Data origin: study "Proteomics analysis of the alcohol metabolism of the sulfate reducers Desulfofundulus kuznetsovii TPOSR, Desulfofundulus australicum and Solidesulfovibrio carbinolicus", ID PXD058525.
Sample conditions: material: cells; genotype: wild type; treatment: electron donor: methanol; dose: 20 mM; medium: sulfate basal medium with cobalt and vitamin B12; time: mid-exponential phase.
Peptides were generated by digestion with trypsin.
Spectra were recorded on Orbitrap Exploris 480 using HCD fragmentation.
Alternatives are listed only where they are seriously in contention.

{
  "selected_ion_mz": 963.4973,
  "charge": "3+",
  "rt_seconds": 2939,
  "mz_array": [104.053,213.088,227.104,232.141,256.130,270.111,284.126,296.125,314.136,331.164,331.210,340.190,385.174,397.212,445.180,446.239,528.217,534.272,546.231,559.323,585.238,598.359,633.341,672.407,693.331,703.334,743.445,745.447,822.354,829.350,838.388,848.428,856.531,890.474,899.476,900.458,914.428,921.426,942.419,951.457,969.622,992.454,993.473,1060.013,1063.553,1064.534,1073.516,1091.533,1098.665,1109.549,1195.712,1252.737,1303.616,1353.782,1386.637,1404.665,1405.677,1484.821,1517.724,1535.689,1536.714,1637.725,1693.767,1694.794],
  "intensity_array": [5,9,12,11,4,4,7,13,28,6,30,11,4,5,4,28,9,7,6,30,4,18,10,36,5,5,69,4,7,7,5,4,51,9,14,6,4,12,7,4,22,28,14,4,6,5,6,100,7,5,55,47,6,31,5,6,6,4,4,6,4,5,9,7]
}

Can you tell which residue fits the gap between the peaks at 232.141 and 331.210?
Observed difference: 99.069. Matching residue: valine (V). Residue mass: 99.068.

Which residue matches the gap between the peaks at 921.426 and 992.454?
Gap 71.028: alanine (A), residue mass 71.037.

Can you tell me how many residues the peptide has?
27 residues.

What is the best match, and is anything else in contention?
GWNTPHEVAVPDTMTGPELLALLDVGR
Probability correct: 0.99

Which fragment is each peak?
104.05 imm(M) | 213.09 internal-PD | 227.10 internal-PE | 232.14 y2 | 256.13 internal-TGP | 284.13 internal-GPE | 296.13 internal-PDT-H2O | 314.14 internal-PDT | 331.21 y3 | 340.19 internal-PEL | 385.17 internal-TGPE | 397.21 internal-GPEL | 445.18 internal-PDTM | 446.24 y4 | 534.27 internal-PHEVA | 559.32 y5 | 598.36 y11^2 | 633.34 internal-PHEVAV | 672.41 y6 | 743.45 y7 | 822.35 b7 | 838.39 b16-H2O^2 | 856.53 y8 | 890.47 y17-H2O^2 | 899.48 y17^2 | 921.43 b8 | 969.62 y9 | 992.45 b9 | 1073.52 b20^2 | 1091.53 b10 | 1098.67 y10 | 1195.71 y11 | 1252.74 y12 | 1303.62 b12 | 1353.78 y13 | 1386.64 b13-H2O | 1404.67 b13 | 1405.68 b13+i | 1484.82 y14 | 1535.69 b14 | 1693.77 b16

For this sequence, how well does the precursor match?
With a calculated m/z of 963.4919, the error comes to +5.6 ppm.

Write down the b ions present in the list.
b7, b8, b9, b10, b12, b13, b14, b16 and b20.